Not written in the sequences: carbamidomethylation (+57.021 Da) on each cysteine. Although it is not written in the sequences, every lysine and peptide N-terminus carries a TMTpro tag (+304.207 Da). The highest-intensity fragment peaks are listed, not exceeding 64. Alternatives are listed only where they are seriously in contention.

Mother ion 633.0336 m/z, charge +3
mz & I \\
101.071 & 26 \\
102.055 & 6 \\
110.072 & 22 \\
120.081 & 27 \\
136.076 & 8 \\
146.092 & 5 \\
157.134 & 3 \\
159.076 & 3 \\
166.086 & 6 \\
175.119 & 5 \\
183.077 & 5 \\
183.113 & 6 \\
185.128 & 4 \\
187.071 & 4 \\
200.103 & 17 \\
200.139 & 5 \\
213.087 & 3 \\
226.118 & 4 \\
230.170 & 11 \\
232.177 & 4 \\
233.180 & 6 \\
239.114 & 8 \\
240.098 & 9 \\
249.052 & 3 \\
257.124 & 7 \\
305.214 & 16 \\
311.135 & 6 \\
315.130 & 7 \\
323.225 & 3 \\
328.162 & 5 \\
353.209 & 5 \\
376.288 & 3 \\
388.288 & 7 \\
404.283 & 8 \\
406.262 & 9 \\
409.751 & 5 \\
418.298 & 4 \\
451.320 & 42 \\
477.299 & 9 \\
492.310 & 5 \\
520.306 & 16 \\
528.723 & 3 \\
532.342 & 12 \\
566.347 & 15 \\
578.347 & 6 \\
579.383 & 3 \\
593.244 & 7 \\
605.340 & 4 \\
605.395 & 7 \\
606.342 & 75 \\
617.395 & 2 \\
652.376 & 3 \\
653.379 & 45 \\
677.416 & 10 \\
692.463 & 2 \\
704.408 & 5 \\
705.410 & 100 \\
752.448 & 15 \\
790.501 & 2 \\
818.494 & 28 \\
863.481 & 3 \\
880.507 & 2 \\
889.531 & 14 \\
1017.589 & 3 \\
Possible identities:
1. TAEVIAQQVSDK | near certain, 99%
Chemical formula: C70[13C]14H143N17[15N]4O27 | Share of listed intensity explained: 64% | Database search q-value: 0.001 | Protein match: NADP-dependent malic enzyme (ME1, P48163) | Position in protein: 481-492 | Observed mass: 1896.079 Da | Termini: one end was not made by the enzyme
Assigned peaks:
y1	451.32
y2	566.35
y3	653.38
y4	752.45
y5	880.51
b1	406.26
b2	477.30
b3	606.34
b4	705.41
b5	818.49
b6	889.53
b7	1017.59
y5-NH3	863.48
a3	578.35
a4	677.42
a5	790.50
internal IA-CO	157.13
internal IA	185.13
internal AQ	200.10
internal QQ	257.12
internal AQQ	328.16
immonium Q	101.07
immonium E	102.06
intact tag	305.21

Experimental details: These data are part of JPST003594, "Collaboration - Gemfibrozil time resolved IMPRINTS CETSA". The specimen is from Homo sapiens. The protein sample was treated with trypsin for digestion. MS2 spectra: HCD, acquired on Q Exactive.